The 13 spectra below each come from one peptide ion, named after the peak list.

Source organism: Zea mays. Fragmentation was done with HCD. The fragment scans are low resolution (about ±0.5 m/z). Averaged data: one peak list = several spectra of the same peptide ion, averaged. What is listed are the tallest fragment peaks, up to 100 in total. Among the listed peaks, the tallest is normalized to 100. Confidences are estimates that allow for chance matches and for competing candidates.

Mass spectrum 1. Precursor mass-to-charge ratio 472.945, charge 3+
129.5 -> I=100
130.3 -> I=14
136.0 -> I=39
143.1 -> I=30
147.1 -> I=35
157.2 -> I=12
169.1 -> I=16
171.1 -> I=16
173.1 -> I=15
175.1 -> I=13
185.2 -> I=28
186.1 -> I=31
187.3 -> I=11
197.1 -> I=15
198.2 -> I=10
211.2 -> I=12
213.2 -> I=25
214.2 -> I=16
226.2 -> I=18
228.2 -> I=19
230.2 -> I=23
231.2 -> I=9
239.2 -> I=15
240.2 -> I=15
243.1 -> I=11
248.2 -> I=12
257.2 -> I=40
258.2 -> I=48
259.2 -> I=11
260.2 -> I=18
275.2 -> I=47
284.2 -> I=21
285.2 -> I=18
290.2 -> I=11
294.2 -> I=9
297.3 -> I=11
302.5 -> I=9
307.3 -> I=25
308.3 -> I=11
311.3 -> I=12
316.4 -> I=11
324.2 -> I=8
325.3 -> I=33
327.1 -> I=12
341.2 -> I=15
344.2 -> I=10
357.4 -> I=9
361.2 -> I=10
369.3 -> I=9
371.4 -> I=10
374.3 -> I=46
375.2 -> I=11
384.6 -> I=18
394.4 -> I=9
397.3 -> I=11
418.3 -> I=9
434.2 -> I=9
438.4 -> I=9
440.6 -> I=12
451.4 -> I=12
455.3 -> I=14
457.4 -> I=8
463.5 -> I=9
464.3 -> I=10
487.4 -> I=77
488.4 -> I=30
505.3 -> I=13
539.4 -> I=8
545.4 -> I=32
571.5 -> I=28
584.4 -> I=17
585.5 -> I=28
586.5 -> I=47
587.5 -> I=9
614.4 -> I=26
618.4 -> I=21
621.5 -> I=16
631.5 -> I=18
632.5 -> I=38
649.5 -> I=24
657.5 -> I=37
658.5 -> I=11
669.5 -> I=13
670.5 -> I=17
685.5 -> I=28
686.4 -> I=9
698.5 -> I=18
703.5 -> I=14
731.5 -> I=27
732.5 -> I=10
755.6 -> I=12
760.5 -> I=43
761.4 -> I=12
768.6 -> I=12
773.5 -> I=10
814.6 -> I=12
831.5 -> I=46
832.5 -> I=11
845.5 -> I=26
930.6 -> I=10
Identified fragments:
  147.1 y1
  275.2 y2
  374.3 y3
  487.4 y4
  586.5 y5
  657.5 y6
  226.2 b2
  325.3 b3
  545.4 b5
  632.5 b6
  760.5 b7
  831.5 b8
  930.6 b9
  257.2 y2-H2O
  258.2 y2-NH3
  307.3 b3-H2O
  297.3 a3
  136.0 immonium Y
  375.2 y3 iso1
  587.5 y5 iso1
  658.5 y6 iso1
  761.4 b7 iso1
  832.5 b8 iso1
Possible peptides:
  KPVYGSQAVLVQK, near certain, 99%
PTMs: none
Chemical formula: C65H109N17O18
Calculated mass: 1415.8136 Da

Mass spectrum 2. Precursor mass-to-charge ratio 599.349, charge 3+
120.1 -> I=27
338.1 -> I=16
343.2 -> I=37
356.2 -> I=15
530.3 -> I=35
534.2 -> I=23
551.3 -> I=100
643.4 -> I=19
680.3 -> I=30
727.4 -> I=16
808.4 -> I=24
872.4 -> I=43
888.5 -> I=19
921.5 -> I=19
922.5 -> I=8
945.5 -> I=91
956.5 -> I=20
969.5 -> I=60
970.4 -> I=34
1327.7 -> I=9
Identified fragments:
  343.2 y3
  680.3 y6
  956.5 y8
  1327.7 y11
  356.2 b3
  338.1 b3-H2O
  727.4 b6 or b12++
Possible peptides:
  INKIEEIYLHSLPVK, very likely, 90%
PTMs: none
Chemical formula: C84H138N20O23
Calculated mass: 1795.0244 Da

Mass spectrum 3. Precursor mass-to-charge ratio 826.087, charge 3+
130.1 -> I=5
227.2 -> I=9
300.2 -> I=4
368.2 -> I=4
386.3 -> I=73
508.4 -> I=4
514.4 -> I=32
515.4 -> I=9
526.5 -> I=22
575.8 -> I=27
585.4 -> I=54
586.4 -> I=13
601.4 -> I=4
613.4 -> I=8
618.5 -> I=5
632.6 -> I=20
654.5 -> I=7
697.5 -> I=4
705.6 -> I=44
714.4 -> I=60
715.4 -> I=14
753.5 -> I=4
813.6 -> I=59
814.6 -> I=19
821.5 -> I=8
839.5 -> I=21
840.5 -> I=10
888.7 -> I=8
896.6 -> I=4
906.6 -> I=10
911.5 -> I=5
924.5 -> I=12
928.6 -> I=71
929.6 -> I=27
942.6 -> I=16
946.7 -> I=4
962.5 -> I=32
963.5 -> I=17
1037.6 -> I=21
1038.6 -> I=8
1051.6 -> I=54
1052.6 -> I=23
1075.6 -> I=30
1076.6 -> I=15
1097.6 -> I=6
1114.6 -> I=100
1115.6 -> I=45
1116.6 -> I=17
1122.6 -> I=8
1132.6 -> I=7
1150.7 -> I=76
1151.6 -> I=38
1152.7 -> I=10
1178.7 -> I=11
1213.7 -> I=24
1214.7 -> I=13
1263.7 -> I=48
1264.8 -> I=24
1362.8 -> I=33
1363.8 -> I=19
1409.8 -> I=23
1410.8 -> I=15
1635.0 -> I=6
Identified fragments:
  386.3 y3
  514.4 y4
  585.4 y5
  714.4 y6
  813.6 y7
  928.6 y8
  1114.6 y9
  1213.7 y10
  227.2 b2
  839.5 b8
  1051.6 b10
  526.5 b10++
  1150.7 b11
  575.8 b11++
  1263.7 b12
  632.6 b12++
  1362.8 b13
  946.7 b17++
  368.2 y3-H2O
  697.5 y6-NH3
  1097.6 y9-NH3
  821.5 b8-H2O
  1132.6 b11-H2O
  508.4 a5
  1122.6 a11
  515.4 y4 iso1
  586.4 y5 iso1
  715.4 y6 iso1
  814.6 y7 iso1
  840.5 b8 iso1
  929.6 y8 iso1
  1052.6 b10 iso1
  1115.6 y9 iso1
  1214.7 y10 iso1
  1264.8 b12 iso1
  1363.8 b13 iso1
Possible peptides:
  IIATHTDSPDVLVWDVEAQPNR, near certain, 99%
PTMs: none
Chemical formula: C109H170N30O36
Calculated mass: 2475.2394 Da

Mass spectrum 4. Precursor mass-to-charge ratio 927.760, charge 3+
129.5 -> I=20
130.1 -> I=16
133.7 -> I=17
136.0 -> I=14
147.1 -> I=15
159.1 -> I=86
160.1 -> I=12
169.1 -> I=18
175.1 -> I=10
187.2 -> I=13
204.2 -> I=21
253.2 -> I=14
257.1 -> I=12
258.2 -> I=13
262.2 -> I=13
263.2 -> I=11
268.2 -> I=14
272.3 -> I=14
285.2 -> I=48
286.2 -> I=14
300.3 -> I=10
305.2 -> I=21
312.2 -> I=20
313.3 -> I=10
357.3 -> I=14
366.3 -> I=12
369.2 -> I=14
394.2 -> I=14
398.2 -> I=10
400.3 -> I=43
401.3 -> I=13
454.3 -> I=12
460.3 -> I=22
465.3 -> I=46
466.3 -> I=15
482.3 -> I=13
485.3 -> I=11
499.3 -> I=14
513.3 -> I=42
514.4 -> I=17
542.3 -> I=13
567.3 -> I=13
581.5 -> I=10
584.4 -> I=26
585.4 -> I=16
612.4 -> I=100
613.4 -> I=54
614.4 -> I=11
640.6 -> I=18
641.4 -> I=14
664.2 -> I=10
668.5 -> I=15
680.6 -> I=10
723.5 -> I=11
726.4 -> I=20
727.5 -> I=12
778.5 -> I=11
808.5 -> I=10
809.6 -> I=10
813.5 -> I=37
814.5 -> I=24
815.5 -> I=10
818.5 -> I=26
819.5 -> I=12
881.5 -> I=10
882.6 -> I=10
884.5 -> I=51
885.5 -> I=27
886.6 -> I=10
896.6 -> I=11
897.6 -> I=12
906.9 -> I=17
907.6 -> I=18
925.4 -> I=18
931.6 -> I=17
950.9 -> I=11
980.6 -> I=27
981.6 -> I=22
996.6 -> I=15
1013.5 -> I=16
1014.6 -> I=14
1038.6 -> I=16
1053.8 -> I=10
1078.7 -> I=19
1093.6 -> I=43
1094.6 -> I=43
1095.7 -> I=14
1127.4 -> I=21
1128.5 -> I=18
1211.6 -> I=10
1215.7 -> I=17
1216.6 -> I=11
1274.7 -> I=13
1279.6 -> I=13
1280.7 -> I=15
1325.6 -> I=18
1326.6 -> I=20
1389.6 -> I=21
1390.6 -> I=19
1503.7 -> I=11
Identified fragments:
  147.1 y1
  204.2 y2
  305.2 y3
  465.3 y4
  726.4 y6
  813.5 y7
  884.5 y8
  1013.5 y9
  1127.4 y10
  1274.7 y11
  1389.6 y12
  285.2 b2
  400.3 b3
  513.3 b4
  808.5 b7
  980.6 b9
  1093.6 b10
  640.6 b11++
  130.1 y1-NH3
  187.2 y2-NH3
  485.3 a4
  584.4 a5
  257.1 a2 or b4++
  612.4 b5 or y5
  159.1 immonium W
  401.3 b3 iso1
  466.3 y4 iso1
  514.4 b4 iso1
  727.5 y6 iso1
  814.5 y7 iso1
  885.5 y8 iso1
  1128.5 y10 iso1
  1390.6 y12 iso1
Possible peptides:
  FHDLVPVDGLWIDM(ox)NEASNFC(cam)TGK, near certain, 99%
PTMs: oxidation on M14 and carbamidomethylation on C21
Chemical formula: C123H181N31O39S2
Calculated mass: 2780.2574 Da

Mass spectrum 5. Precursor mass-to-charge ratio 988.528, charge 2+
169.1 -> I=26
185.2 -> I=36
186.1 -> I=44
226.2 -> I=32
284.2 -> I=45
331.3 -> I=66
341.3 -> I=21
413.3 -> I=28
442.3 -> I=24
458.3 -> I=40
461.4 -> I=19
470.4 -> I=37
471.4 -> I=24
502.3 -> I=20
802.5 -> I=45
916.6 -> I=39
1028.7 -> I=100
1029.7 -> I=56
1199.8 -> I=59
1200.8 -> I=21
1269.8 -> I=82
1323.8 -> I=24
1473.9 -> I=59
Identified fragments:
  331.3 y3
  802.5 y7
  1028.7 y9
  1269.8 y12
  1473.9 y14
  226.2 y2-H2O
  413.3 y4-NH3
  1029.7 y9 iso1
Possible peptides:
  GFINAGFAGIILEDQVSPK, very likely, 90%
PTMs: none
Chemical formula: C91H142N22O27
Calculated mass: 1975.0415 Da

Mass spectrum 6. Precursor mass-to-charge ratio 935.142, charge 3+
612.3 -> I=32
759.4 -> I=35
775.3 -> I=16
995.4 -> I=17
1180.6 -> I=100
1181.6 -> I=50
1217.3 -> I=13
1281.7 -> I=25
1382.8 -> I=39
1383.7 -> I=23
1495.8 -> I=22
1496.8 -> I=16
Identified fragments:
  612.3 y6
  759.4 y7
  1180.6 y11
  1281.7 y12
  1382.8 y13
  1495.8 y14
  1217.3 y22++
  775.3 b8
  1181.6 y11 iso1
  1383.7 y13 iso1
  1496.8 y14 iso1
Possible peptides:
  IADASGMEWFSIITTPNPIFSHLAGK, very likely, 90%
PTMs: none
Chemical formula: C129H195N31O37S
Calculated mass: 2802.4051 Da

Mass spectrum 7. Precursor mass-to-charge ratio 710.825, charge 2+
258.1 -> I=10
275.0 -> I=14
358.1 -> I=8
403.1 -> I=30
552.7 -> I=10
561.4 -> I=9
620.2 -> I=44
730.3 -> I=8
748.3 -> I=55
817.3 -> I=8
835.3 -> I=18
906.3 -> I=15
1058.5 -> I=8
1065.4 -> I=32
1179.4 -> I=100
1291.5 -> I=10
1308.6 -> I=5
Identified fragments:
  403.1 y3
  1065.4 y9
  1179.4 y10
  730.3 y6-NH3
  817.3 y7-NH3
Possible peptides:
  IQNC(cam)ASNMVNNR, very likely, 90%
PTMs: carbamidomethylation on C4
Chemical formula: C54H93N21O20S2
Calculated mass: 1419.6347 Da

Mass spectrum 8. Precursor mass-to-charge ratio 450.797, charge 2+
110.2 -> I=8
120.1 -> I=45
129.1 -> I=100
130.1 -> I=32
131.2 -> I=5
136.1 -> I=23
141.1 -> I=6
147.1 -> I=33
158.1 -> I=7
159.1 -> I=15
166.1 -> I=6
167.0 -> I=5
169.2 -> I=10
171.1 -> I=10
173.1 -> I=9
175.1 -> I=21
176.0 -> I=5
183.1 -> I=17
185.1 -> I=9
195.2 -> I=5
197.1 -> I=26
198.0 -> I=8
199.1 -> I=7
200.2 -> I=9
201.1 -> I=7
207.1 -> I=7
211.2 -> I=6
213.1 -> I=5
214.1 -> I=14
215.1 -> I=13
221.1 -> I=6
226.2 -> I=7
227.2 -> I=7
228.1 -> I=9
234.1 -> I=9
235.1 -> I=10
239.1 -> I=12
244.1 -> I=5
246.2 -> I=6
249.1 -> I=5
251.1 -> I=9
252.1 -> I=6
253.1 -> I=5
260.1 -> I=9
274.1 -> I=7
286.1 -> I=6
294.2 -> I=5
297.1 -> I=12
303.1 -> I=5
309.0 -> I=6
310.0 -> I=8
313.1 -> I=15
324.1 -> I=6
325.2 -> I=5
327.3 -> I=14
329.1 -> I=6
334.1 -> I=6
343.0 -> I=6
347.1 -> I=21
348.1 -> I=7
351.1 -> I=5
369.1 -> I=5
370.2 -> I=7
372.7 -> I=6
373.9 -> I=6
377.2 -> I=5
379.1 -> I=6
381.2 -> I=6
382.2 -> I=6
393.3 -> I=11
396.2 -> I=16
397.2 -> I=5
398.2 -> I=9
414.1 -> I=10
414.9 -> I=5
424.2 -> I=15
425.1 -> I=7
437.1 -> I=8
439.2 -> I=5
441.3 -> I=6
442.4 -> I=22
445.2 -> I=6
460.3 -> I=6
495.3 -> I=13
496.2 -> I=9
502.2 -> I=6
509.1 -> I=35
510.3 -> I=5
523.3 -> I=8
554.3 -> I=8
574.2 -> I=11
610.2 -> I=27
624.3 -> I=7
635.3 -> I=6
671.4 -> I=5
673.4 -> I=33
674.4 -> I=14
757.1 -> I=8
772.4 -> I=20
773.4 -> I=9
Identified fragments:
  147.1 y1
  260.1 y2
  347.1 y3
  460.3 y4
  574.2 y5
  673.4 y6
  772.4 y7
  228.1 b2
  327.3 b3
  441.3 b4
  554.3 b5
  129.1 y1-H2O
  211.2 b2-NH3
  424.2 b4-NH3
  200.2 a2
  674.4 y6 iso1
  773.4 y7 iso1
Possible peptides:
  KVVNISIK, near certain, 99%
PTMs: none
Chemical formula: C41H77N11O11
Calculated mass: 899.5804 Da

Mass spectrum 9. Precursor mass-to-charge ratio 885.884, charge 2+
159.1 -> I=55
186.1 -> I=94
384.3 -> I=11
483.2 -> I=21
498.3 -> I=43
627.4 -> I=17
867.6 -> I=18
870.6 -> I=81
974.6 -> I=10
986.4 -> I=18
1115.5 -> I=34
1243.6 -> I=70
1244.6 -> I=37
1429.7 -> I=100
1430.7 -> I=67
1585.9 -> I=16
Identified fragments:
  498.3 y4
  627.4 y5
  870.6 y7
  1243.6 y10
  1429.7 y11
  1585.9 y13
  186.1 b2
  159.1 immonium W
  1244.6 y10 iso1
  1430.7 y11 iso1
Possible peptides:
  GQGVWEEDWGETYSK, very likely, 90%
PTMs: none
Chemical formula: C79H107N19O28
Calculated mass: 1769.7533 Da

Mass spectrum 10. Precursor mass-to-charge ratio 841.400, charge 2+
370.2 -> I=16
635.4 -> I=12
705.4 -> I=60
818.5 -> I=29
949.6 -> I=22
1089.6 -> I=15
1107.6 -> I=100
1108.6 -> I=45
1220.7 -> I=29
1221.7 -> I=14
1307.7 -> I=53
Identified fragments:
  705.4 y6
  818.5 y7
  949.6 y8
  1107.6 y10
  1220.7 y11
  1307.7 y12
  1089.6 y10-H2O
  1108.6 y10 iso1
  1221.7 y11 iso1
Possible peptides:
  GM(ox)GLSIGTMIAGWDEK, very likely, 90%
PTMs: oxidation on M2
Chemical formula: C72H116N18O24S2
Calculated mass: 1680.7851 Da

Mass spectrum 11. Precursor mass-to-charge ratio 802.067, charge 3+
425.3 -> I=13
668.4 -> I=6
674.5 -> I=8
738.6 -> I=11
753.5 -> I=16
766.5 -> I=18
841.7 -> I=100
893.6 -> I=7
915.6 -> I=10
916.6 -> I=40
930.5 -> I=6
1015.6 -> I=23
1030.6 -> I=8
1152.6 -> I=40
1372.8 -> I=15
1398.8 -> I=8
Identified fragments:
  425.3 y3
  753.5 y7
  916.6 y8
  1015.6 y9
  1152.6 y10
  1398.8 y12
  841.7 y15++
Possible peptides:
  FLVFSEPADFVHVYSVAADYK, very likely, 90%
PTMs: none
Chemical formula: C116H162N24O32
Calculated mass: 2403.1787 Da

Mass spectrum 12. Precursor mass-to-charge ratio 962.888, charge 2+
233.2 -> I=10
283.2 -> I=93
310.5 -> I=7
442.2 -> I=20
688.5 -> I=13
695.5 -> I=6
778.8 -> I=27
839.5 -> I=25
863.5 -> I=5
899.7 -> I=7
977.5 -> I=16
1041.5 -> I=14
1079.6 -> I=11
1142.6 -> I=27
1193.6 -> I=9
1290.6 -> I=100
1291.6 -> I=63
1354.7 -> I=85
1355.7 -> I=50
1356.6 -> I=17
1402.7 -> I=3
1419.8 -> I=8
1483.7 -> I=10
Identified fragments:
  695.5 y7
  839.5 y9
  1041.5 y11
  1142.6 y12
  1354.7 y14
  1483.7 y15
  442.2 b3
  283.2 a2
  1355.7 y14 iso1
Possible peptides:
  FYMEPDTSDSGSM(ox)ASGAR, very likely, 90%
PTMs: oxidation on M13
Chemical formula: C78H117N21O32S2
Calculated mass: 1923.7615 Da

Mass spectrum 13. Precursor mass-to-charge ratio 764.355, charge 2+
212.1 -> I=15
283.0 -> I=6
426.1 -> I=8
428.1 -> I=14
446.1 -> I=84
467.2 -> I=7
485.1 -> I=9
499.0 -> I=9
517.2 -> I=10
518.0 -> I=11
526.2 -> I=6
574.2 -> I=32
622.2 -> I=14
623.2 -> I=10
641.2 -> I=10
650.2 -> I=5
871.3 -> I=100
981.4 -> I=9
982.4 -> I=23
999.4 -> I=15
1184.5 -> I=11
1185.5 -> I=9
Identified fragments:
  446.1 y4
  517.2 y5
  574.2 y6
  871.3 y9
  999.4 y10
  1184.5 y12
  650.2 y13++
  428.1 y4-H2O
  981.4 y10-H2O
  982.4 y10-NH3
  212.1 b3-H2O
  641.2 y13-H2O++ or y13-NH3++
  1185.5 y12 iso1
Possible peptides:
  GTANGQQPAEGAPSDK, very likely, 90%
PTMs: none
Chemical formula: C61H98N20O26
Calculated mass: 1526.6961 Da